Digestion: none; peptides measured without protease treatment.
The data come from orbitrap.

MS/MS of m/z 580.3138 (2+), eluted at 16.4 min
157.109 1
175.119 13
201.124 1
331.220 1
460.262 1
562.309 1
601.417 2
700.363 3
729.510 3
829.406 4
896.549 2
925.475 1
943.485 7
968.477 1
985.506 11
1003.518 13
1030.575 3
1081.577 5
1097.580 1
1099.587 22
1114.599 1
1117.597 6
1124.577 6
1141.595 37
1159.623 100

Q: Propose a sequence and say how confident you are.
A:
#1 ETARLEERR	99%

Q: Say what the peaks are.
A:
- 175.12: y1
- 331.22: y2
- 460.26: y3
- 1030.58: y8
- 700.36: b6
- 829.41: b7
- 985.51: b8
- 157.11: y1-H2O
- 968.48: b8-NH3
- 1159.62: p

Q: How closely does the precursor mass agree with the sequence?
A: Expected m/z 580.3125; deviation +2.2 ppm.

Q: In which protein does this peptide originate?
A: Histone acetyltransferase KAT2A (KAT2A, Q92830), residues 488 to 496.